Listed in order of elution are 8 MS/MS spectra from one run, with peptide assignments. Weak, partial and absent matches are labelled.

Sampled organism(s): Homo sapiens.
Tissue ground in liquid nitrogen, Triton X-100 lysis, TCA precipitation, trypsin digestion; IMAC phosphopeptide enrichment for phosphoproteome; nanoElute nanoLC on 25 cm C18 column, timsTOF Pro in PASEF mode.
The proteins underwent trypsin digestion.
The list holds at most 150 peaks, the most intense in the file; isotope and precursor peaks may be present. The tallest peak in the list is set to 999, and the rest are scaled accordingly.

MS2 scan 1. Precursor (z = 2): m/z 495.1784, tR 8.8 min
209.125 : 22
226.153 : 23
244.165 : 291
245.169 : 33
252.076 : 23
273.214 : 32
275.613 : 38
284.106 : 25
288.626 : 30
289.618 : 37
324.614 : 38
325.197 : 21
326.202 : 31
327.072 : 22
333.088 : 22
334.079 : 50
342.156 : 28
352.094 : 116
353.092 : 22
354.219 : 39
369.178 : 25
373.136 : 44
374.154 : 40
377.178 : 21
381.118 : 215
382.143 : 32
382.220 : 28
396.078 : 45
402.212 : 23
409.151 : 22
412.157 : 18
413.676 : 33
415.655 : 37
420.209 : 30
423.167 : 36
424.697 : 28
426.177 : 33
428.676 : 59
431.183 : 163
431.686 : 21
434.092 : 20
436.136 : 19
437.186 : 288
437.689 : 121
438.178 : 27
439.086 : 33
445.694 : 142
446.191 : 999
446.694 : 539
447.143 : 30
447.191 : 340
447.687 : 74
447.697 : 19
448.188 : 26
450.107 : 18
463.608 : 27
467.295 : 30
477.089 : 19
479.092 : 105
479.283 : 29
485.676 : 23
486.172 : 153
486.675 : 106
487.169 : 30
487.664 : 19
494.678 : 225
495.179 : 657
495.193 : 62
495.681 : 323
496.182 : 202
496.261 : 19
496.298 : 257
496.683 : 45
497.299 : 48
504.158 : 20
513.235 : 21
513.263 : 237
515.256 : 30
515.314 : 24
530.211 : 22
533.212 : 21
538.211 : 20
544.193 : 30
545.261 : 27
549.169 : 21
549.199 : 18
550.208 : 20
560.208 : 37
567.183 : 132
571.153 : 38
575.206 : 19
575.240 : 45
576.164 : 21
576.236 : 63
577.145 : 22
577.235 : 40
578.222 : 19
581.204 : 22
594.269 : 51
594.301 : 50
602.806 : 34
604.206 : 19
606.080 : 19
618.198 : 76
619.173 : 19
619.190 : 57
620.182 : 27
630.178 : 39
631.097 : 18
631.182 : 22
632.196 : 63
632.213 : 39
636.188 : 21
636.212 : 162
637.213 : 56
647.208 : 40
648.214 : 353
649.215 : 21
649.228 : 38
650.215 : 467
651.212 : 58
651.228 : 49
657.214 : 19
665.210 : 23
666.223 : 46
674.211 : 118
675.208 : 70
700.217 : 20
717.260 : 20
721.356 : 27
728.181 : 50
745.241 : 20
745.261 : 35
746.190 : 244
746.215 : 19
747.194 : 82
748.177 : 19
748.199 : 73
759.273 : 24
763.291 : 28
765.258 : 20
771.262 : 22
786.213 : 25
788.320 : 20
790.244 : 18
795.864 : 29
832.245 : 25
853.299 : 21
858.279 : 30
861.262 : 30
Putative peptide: T(+79.97)HPYS(+79.97)PK
P(correct): 60%
Runners-up: T(+79.97)HPY(+79.97)SPK - 5%
Same sequence; the site is what is uncertain.
Peak annotations (top candidate): 226.153 (y2-H2O), 244.165 (y2), 245.169 (y2 M+1), 324.614 (b5-H3PO4++), 373.136 (b6-H3PO4++), 446.191 (prec-H3PO4++), 446.694 (prec-H3PO4++ M+1), 447.191 (prec-H3PO4++ M+2), 447.697 (prec-H3PO4++ M+3), 486.172 (prec-H2O++), 486.675 (prec-H2O++ M+1), 495.179 (prec++), 495.681 (prec++ M+1), 496.182 (prec++ M+2), 496.683 (prec++ M+3), 648.214 (b5-H3PO4), 649.215 (b5-H3PO4 M+1), 728.181 (b5-H2O), 745.261 (b6-H3PO4), 746.190 (b5), 747.194 (b5 M+1), 748.199 (b5 M+2)

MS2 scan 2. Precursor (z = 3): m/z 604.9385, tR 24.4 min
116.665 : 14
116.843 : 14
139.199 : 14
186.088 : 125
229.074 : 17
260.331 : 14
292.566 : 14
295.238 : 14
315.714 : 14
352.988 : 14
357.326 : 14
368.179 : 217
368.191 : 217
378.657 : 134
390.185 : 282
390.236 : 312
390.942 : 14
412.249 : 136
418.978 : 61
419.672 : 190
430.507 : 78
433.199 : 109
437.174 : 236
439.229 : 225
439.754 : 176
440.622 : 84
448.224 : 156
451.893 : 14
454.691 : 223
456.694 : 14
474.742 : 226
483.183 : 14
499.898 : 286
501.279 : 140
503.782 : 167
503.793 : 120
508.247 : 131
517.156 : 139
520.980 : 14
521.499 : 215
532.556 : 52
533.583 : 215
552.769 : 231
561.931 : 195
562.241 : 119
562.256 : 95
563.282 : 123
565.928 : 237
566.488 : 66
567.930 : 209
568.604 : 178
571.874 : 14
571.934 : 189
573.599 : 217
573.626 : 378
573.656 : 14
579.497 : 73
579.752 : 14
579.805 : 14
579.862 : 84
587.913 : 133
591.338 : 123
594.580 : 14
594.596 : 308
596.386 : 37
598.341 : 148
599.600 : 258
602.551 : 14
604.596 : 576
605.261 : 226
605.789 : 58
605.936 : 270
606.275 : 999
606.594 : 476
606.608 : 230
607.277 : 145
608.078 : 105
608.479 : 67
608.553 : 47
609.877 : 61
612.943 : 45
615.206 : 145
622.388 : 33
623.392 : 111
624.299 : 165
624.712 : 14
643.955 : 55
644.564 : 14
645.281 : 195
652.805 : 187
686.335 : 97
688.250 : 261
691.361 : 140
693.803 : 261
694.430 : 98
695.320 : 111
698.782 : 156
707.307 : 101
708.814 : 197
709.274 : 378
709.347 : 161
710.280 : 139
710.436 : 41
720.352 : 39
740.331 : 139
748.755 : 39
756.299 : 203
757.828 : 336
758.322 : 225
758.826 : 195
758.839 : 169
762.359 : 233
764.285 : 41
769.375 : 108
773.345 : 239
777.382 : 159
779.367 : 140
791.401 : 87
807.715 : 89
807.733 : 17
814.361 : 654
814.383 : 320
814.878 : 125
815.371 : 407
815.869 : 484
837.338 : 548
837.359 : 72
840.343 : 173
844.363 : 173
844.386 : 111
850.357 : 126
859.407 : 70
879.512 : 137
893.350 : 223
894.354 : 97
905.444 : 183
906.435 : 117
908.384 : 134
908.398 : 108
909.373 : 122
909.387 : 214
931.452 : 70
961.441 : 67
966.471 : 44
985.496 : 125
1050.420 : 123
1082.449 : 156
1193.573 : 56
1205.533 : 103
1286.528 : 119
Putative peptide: GQLTKS(+79.97)PLAQM(+15.99)EEER
P(correct): 98%
Peak annotations: 186.088 (b2), 433.199 (y3), 439.754 (b9-H3PO4++), 454.691 (y7++), 503.782 (b10-H3PO4++), 552.769 (b10++), 562.241 (y4), 645.281 (y5-CH4SO), 695.320 (b6), 698.782 (y11-NH3++), 707.307 (y11++), 709.274 (y5), 710.280 (y5 M+1), 757.828 (y12++), 773.345 (y6-CH4SO), 814.383 (y13++), 814.878 (y13++ M+1), 837.338 (y6), 905.444 (b8), 908.384 (y7)

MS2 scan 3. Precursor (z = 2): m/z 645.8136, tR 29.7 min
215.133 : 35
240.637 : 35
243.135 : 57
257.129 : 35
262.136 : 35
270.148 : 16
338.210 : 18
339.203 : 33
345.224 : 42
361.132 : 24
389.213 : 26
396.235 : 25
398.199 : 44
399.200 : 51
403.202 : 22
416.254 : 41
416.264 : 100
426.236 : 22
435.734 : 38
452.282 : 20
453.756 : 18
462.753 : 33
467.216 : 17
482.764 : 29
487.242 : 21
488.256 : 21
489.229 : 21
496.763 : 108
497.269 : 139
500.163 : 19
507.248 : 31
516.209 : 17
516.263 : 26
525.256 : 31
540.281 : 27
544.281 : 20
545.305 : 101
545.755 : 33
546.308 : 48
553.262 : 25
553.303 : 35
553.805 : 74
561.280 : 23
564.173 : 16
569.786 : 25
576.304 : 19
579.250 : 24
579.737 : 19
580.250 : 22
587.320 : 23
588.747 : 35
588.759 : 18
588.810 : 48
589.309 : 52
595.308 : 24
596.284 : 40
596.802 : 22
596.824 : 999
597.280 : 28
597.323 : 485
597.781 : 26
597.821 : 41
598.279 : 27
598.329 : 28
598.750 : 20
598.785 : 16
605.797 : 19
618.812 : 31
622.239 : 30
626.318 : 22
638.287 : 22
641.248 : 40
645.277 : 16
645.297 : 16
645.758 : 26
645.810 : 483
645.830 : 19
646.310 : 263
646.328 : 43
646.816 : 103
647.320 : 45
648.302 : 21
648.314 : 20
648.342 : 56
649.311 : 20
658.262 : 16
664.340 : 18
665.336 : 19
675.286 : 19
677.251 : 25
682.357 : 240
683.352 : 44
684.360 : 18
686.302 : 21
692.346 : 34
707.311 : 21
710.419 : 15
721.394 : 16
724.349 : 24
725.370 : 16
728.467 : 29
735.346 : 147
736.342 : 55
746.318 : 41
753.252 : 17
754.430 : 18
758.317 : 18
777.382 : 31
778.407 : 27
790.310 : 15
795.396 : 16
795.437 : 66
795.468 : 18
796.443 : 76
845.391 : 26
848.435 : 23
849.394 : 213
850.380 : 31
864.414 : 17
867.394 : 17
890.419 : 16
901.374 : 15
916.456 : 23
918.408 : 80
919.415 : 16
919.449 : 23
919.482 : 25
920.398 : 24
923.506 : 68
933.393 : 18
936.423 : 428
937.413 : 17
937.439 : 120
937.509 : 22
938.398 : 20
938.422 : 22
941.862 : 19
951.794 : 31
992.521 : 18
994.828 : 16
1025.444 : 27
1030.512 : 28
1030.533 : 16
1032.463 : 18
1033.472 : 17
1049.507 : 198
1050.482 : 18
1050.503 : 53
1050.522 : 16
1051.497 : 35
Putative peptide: SLS(+79.97)QIHEAAVR
P(correct): 98%
Peak annotations: 270.148 (b3-H3PO4), 345.224 (y3), 398.199 (b4-H3PO4), 416.264 (y4), 496.763 (y9-H3PO4++), 545.305 (y5), 545.755 (y9++), 546.308 (y5 M+1), 553.303 (y10-H3PO4++), 596.824 (prec-H3PO4++), 597.323 (prec-H3PO4++ M+1), 597.821 (prec-H3PO4++ M+2), 645.810 (prec++), 646.310 (prec++ M+1), 646.816 (prec++ M+2), 647.320 (prec++ M+3), 648.342 (b6-H3PO4), 664.340 (y6-H2O), 665.336 (y6-NH3), 682.357 (y6), 746.318 (b6), 777.382 (b7-H3PO4), 778.407 (y7-NH3), 795.437 (y7), 848.435 (b8-H3PO4), 919.449 (b9-H3PO4), 923.506 (y8), 992.521 (y9-H3PO4)

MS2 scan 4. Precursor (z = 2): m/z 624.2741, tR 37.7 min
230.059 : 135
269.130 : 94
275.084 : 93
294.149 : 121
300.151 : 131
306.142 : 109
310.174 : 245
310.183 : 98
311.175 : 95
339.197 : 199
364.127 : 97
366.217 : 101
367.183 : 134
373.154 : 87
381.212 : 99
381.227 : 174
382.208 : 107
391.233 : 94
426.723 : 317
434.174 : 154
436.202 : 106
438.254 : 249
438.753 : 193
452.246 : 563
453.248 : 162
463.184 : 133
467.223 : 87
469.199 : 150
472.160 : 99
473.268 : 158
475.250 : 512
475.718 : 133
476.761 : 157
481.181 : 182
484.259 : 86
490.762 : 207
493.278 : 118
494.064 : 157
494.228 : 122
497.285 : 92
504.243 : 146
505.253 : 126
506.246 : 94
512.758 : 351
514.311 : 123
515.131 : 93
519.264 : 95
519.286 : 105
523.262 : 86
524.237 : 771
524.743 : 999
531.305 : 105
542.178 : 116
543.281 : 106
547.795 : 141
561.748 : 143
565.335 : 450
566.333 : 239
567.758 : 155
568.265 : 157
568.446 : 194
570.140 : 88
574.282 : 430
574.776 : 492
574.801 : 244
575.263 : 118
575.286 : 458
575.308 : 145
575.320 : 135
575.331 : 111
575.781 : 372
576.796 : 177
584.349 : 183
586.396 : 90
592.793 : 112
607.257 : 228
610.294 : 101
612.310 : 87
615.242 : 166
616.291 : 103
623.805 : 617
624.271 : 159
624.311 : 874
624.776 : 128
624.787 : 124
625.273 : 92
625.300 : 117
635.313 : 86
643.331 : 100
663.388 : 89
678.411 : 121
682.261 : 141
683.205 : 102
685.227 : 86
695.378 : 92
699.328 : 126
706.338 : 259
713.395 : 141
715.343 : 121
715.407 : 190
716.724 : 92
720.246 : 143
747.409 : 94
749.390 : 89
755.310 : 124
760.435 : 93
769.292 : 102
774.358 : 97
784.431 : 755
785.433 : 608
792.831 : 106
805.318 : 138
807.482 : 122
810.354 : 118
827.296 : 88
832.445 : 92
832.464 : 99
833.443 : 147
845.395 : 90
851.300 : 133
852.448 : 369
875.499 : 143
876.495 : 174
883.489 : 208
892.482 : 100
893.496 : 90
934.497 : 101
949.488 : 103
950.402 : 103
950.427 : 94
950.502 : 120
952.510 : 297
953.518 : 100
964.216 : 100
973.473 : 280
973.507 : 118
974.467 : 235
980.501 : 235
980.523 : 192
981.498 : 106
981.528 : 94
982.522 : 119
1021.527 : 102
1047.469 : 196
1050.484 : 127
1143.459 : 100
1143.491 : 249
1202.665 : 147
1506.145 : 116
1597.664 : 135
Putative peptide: NC(+57.02)S(+79.97)QLIAAYK
P(correct): 90%
Peak annotations: 275.084 (b2), 310.174 (y2), 311.175 (y2 M+1), 381.212 (y3), 438.254 (y8-H3PO4++), 438.753 (y8-H3PO4++ M+1), 452.246 (y4), 453.248 (y4 M+1), 472.160 (b4-H3PO4), 565.335 (y5), 566.333 (y5 M+1), 570.140 (b4), 575.286 (prec-H3PO4++), 624.271 (prec++), 624.776 (prec++ M+1), 625.273 (prec++ M+2), 678.411 (y6), 683.205 (b5), 875.499 (y8-H3PO4), 973.473 (y8)

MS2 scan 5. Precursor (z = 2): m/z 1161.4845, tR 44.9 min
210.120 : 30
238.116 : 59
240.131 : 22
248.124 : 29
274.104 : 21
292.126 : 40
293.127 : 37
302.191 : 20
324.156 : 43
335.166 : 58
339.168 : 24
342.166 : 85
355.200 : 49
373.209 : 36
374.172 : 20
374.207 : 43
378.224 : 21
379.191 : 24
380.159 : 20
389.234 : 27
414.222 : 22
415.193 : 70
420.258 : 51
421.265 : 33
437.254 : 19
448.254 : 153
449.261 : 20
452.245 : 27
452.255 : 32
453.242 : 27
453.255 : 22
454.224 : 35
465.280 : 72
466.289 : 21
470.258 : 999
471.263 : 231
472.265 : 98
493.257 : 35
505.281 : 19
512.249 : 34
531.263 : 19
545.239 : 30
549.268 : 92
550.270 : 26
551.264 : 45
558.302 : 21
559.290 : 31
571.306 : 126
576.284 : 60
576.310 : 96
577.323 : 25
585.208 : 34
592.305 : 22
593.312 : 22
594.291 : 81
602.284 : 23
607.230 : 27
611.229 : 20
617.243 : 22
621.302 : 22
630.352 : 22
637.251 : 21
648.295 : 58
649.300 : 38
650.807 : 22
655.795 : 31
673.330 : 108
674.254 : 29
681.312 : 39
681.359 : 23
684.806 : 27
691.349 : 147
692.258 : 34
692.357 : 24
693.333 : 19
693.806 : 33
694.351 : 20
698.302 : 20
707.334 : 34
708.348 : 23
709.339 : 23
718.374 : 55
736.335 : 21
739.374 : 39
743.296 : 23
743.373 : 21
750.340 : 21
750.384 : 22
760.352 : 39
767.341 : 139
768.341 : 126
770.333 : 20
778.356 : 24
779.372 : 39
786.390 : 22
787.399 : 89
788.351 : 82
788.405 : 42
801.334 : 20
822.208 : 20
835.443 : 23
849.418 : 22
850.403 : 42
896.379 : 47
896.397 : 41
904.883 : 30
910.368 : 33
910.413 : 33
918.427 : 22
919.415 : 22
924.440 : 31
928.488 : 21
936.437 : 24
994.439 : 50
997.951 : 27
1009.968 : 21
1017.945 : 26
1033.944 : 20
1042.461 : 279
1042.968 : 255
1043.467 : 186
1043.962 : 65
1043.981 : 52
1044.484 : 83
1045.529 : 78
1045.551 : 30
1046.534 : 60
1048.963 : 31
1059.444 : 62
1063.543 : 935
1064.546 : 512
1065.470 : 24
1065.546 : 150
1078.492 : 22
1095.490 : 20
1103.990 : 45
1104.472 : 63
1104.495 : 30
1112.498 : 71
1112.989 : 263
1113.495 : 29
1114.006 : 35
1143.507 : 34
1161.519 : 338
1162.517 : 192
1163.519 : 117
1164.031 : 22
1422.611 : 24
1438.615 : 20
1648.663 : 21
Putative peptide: AS(+79.97)PPLQDSASQTYESMC(+57.02)LEK
P(correct): 95%
Peak annotations: 238.116 (b3-H3PO4), 335.166 (b4-H3PO4), 389.234 (y3), 448.254 (b5-H3PO4), 449.261 (b5-H3PO4 M+1), 531.263 (y4-H2O), 549.268 (y4), 550.270 (y4 M+1), 576.310 (b6-H3PO4), 691.349 (b7-H3PO4), 692.357 (b7-H3PO4 M+1), 767.341 (y6), 768.341 (y6 M+1), 778.356 (b8-H3PO4), 849.418 (b9-H3PO4), 896.379 (y7), 936.437 (b10-H3PO4), 1033.944 (y18-NH3++), 1042.461 (y18++), 1042.968 (y18++ M+1), 1043.467 (y18++ M+2), 1043.962 (y18++ M+3), 1059.444 (y8), 1112.498 (prec-H3PO4++), 1648.663 (y14)

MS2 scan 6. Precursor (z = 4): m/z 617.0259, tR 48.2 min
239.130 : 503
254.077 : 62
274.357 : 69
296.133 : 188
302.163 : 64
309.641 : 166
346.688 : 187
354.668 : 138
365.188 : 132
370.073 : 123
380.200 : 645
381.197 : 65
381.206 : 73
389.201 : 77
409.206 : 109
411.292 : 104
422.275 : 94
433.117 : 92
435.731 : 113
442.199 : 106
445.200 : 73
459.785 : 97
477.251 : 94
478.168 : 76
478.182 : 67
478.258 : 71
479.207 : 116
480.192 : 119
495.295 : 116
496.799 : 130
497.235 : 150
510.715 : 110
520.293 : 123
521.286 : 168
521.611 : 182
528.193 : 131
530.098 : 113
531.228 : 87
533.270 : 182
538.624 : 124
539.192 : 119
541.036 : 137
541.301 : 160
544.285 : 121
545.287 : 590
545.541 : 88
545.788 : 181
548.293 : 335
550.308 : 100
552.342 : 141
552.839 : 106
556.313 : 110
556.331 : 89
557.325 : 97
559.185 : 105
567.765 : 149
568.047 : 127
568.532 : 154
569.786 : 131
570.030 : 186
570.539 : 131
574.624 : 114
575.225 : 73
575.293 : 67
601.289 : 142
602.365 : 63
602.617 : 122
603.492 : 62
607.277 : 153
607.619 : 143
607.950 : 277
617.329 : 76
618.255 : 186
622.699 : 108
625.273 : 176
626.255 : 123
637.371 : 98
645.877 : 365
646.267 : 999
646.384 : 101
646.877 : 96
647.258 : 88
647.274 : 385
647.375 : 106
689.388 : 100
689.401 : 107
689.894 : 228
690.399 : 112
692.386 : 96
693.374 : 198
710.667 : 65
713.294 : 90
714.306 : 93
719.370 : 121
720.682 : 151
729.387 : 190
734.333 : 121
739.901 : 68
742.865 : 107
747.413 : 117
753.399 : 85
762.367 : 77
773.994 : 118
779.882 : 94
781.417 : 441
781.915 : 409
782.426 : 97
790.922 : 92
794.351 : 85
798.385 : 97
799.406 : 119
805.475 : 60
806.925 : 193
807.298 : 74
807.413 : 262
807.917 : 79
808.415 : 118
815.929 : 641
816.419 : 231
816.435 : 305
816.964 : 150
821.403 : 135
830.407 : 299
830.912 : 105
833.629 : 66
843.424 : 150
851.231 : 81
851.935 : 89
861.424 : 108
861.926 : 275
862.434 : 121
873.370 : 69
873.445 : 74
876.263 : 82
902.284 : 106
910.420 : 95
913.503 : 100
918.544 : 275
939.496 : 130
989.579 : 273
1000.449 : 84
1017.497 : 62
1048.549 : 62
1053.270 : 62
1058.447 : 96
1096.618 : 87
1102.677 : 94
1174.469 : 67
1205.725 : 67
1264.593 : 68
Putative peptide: RGPS(+79.97)PAC(+57.02)S(+79.97)DSSTLALIHSALHK
P(correct): 55%
Runners-up: RGPS(+79.97)PAC(+57.02)SDS(+79.97)STLALIHSALHK - 35%
Same sequence; the site is what is uncertain.
Peak annotations (top candidate): 239.130 (b5-H3PO4++), 296.133 (int HSA), 346.688 (y6++), 354.668 (b7-H3PO4++), 380.200 (b4-H3PO4), 381.206 (b4-H3PO4 M+1), 389.201 (int SSTL), 411.292 (int LALI), 459.785 (y8++), 477.251 (b5-H3PO4), 478.182 (b4), 495.295 (y9++), 539.192 (b10-H3PO4++), 548.293 (b6-H3PO4), 575.225 (b5), 602.365 (y11++), 607.277 (y16+++), 622.699 (b11-H2O++), 637.371 (y12-NH3++), 645.877 (y12++), 646.267 (b6), 646.384 (y12++ M+1), 689.401 (y13++), 692.386 (y6), 781.417 (y15-H3PO4++), 781.915 (y15-H3PO4++ M+1), 805.475 (y7), 821.403 (y15-H2O++), 830.407 (y15++), 830.912 (y15++ M+1), 861.424 (y16-H3PO4++), 910.420 (y16++), 918.544 (y8), 989.579 (y9), 1102.677 (y10)

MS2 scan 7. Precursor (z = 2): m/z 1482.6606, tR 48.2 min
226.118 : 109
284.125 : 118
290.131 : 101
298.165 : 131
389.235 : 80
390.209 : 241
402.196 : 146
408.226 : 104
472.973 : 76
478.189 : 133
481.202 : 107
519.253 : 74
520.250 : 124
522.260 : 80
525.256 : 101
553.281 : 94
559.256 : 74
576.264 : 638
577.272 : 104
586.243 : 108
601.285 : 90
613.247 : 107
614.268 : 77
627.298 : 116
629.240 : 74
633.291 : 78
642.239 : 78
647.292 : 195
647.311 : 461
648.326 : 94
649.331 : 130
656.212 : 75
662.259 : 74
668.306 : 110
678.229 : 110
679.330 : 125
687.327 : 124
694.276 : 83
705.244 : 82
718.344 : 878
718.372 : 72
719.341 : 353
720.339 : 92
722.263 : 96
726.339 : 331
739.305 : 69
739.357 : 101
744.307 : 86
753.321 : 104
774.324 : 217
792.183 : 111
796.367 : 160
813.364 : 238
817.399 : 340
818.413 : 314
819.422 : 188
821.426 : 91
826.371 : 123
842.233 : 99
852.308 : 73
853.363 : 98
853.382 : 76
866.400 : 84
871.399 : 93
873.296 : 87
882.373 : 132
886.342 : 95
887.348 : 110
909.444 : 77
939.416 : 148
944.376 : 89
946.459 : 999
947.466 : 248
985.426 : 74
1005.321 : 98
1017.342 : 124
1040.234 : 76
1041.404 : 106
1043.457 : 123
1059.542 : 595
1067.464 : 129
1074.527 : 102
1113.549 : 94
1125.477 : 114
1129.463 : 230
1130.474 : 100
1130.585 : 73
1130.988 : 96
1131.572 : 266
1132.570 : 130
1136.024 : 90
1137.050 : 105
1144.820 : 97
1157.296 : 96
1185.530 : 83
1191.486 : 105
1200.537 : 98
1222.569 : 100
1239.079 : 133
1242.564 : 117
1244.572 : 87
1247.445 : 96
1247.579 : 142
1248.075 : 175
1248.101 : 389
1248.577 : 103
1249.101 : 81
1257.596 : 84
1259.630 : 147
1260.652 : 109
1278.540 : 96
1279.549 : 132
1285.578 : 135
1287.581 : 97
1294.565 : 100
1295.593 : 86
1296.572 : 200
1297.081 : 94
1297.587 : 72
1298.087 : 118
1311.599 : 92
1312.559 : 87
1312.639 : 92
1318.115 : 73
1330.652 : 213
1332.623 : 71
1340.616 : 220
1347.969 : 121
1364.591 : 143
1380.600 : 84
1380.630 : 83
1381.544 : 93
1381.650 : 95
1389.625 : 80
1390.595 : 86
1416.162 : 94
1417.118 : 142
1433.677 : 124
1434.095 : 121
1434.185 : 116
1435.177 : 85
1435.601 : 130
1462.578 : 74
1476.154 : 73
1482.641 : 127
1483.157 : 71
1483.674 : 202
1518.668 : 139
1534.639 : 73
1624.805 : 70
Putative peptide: VSGEPQQSGDGSLS(+79.97)PQAEAIEVAAGESAGR
P(correct): 98%
Peak annotations: 226.118 (b3-H2O), 284.125 (int GEP), 390.209 (y4), 519.253 (y5), 576.264 (y6), 577.272 (y6 M+1), 647.311 (y7), 718.344 (y8), 719.341 (y8 M+1), 720.339 (y8 M+2), 726.339 (b7), 813.364 (b8), 817.399 (y9), 853.363 (b9-NH3), 946.459 (y10), 947.466 (y10 M+1), 985.426 (b10), 1059.542 (y11), 1067.464 (y22-H2O++), 1113.549 (y12-NH3), 1129.463 (b12), 1130.474 (b12 M+1), 1130.585 (y12), 1242.564 (b13), 1247.579 (y26-H3PO4++), 1248.075 (y26-H3PO4++ M+1), 1248.577 (y26-H3PO4++ M+2), 1259.630 (y13), 1287.581 (y26-H2O++), 1296.572 (y26++), 1297.081 (y26++ M+1), 1297.587 (y26++ M+2), 1298.087 (y26++ M+3), 1311.599 (b14-H3PO4), 1312.639 (y14-H2O), 1330.652 (y14), 1340.616 (y28-H3PO4++), 1380.600 (y28-H2O++), 1389.625 (y28++), 1433.677 (prec-H3PO4++), 1434.185 (prec-H3PO4++ M+1), 1624.805 (y17-H3PO4)

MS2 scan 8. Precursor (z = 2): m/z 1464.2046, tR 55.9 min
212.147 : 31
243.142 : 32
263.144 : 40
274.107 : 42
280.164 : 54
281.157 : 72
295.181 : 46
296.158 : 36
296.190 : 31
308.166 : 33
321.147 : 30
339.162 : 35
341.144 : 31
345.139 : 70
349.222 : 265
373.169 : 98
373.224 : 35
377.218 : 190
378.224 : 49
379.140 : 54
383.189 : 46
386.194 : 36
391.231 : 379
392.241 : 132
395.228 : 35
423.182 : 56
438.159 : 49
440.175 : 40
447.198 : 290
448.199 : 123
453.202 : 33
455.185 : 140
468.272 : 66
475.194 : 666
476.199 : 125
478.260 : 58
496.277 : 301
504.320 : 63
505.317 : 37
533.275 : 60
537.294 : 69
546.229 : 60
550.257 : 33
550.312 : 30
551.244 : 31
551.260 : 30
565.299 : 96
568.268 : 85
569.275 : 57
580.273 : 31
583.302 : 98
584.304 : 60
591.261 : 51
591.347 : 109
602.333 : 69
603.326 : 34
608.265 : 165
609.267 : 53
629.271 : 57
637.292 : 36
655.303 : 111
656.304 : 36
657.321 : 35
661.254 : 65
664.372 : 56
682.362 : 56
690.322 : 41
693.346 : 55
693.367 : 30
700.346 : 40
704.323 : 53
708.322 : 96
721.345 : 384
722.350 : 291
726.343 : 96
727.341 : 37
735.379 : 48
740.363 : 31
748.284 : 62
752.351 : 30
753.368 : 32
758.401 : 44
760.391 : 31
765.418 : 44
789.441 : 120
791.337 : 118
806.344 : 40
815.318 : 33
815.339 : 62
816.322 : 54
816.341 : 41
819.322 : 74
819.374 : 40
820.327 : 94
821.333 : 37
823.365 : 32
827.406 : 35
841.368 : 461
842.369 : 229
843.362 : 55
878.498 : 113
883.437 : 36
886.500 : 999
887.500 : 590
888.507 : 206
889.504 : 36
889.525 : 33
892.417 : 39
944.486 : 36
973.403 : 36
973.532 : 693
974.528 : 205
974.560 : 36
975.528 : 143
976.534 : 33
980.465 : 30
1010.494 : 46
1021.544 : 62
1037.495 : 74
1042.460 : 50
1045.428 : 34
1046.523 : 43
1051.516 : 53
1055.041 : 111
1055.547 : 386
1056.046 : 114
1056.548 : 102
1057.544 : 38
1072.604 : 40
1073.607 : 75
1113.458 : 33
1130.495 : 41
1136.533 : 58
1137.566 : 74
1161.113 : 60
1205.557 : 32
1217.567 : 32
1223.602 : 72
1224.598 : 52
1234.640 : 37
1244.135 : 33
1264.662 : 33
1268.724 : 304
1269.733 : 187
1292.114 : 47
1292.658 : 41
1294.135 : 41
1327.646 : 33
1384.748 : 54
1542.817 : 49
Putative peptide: DSAAPS(+79.97)PIPGADNLSADPVVSPPTSIPFK
P(correct): 90%
Peak annotations: 274.107 (b3), 296.158 (int PPT), 341.144 (int PGAD), 345.139 (b4), 373.224 (y3-H2O), 383.189 (int ADPV), 391.231 (y3), 455.185 (int PGADN), 475.194 (int PS(+79.97)PI), 476.199 (int PS(+79.97)PI M+1), 496.277 (int PPTSI), 504.320 (y4), 568.268 (int PGADNL), 569.275 (int PGADNL M+1), 591.347 (y5), 608.265 (b7-H3PO4), 609.267 (b7-H3PO4 M+1), 629.271 (int PS(+79.97)PIPG), 721.345 (b8-H3PO4), 722.350 (b8-H3PO4 M+1), 789.441 (y7), 819.322 (b8), 886.500 (y8), 887.500 (y8 M+1), 888.507 (y8 M+2), 889.504 (y8 M+3), 973.403 (b10), 973.532 (y9), 974.528 (y9 M+1), 975.528 (y9 M+2), 976.534 (y9 M+3), 1046.523 (y21-NH3++), 1055.041 (y21++), 1072.604 (y10), 1268.724 (y12), 1269.733 (y12 M+1), 1292.114 (y25++), 1327.646 (y26++)